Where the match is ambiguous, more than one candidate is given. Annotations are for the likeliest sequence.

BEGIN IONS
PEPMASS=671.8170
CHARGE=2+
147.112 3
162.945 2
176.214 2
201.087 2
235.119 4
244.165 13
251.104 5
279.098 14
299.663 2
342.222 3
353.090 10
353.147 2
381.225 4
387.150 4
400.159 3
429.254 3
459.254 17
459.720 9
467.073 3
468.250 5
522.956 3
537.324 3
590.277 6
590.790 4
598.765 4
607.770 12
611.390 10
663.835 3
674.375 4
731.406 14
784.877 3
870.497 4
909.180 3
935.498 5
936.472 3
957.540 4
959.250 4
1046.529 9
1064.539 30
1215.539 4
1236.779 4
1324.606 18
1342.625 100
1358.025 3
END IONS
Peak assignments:
- 147.112: y1
- 251.104: a2
- 279.098: b2
- 381.225: y3
- 468.250: y8 2+
- 537.324: y4
- 598.765: b10 2+
- 674.375: y5
- 731.406: y6
- 935.498: y8
- 1046.529: y9-H2O
- 1064.539: y9
- 1342.625: precursor
Rank 1: YDEGFGHRPHK (prob. 0.99)
Chemical formula: C60H83N19O17
Calculated monoisotopic mass: 1341.6214 Da
Bonds covered: 7 of 10
From protein: LIM domain and actin-binding protein 1 (LIMA1, Q9UHB6)
Taxon: Homo sapiens
Peptide ends: one end was not made by the enzyme
Stretches of unproven order: Y1-D2, G4-F5, P9-H10

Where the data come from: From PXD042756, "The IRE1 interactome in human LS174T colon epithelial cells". This one is from Homo sapiens. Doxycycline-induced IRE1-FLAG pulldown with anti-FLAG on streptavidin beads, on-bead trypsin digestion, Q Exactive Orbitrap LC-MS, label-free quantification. Recorded for this sample: strain: LS174T; material: colon epithelial cell line. The peptides come from proteins digested with trypsin. Data were collected on Q Exactive. Fragments with a clear isotope pattern were recalculated as singly charged ions.